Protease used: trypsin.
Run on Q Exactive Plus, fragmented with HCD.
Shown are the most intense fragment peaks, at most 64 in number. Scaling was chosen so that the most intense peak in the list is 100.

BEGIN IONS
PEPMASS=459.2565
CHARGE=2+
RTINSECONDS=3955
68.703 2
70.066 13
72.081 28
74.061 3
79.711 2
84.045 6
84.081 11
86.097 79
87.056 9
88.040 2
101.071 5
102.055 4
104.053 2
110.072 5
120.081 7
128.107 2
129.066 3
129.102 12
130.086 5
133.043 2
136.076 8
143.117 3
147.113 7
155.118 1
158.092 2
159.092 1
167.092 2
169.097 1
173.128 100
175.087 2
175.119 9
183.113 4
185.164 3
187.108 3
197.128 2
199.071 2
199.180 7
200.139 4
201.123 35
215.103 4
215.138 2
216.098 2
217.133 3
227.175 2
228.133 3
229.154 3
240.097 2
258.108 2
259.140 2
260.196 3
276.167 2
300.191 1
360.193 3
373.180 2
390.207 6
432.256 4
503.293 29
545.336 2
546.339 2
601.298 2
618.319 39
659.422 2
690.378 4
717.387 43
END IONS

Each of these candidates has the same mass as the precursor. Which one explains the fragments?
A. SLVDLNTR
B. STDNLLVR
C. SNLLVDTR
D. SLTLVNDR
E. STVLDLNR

Which one? A, SLVDLNTR. b and y ions matched in the spectrum: 8 for A, 1 for B, 2 for C, 3 for D and 2 for E.

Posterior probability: 0.99
Marked peaks:
ion	m/z
a2	173.13
immonium L/I	86.10
y6	717.39
y5	618.32
b2	201.12
y4	503.29
immonium V	72.08
y1	175.12
immonium N	87.06
y3	390.21
internal VD	215.10
internal LN-CO	200.14
b2-H2O	183.11
internal LN	228.13
immonium T	74.06
internal VD-CO	187.11
immonium D	88.04
y2	276.17
y2-NH3	259.14
y3-NH3	373.18
internal NT	216.10
y5-NH3	601.30
y1-NH3	158.09
b3	300.19